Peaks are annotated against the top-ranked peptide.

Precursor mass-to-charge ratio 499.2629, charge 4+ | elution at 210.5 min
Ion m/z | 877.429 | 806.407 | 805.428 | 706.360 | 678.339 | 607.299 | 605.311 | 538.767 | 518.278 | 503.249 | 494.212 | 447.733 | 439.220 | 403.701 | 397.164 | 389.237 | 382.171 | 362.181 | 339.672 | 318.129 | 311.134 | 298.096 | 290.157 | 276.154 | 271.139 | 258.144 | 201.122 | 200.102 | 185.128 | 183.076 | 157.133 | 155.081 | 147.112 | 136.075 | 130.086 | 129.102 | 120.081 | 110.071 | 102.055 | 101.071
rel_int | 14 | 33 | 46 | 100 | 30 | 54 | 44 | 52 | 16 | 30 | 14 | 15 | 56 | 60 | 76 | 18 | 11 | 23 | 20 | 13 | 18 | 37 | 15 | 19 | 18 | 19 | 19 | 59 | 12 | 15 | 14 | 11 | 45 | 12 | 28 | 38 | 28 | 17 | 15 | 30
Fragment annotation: {"147.112": "y_1", "276.154": "y_2", "389.237": "y_3", "518.278": "y_4", "605.311": "y_5", "706.360": "y_6", "805.428": "y_7", "298.096": "b_2", "397.164": "b_3", "494.212": "b_4", "607.299": "b_5", "678.339": "b_6", "339.672": "b_6 2+", "403.701": "b_7 2+", "877.429": "b_8", "439.220": "b_8 2+", "503.249": "b_9 2+", "538.767": "b_10 2+", "129.102": "y_1-H2O", "130.086": "y_1-NH3", "258.144": "y_2-H2O", "157.133": "int. LA-CO", "185.128": "int. LA", "200.102": "int. AQ", "201.122": "int. VT", "271.139": "int. AQA", "318.129": "int. TSE", "101.071": "Q immonium", "102.055": "E immonium", "110.071": "H immonium"}
Peptide call: C[Carbamidomethyl]HVPLAQAQALVTSELEK, probability 99%
PTMs: carbamidomethylation on C1
Calculated monoisotopic mass: 1993.0303 Da
Mass error: -3.9 ppm
Cleavages seen: 16 of 17
Source protein: Protein FAM136A (FAM136A, Q96C01)
Location: 57-74
Species: Homo sapiens
Measured neutral mass: 1993.022 Da

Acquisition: In terms of species, the sample is from Homo sapiens. Enzymatic digestion was performed using trypsin. Peptides were fragmented with HCD.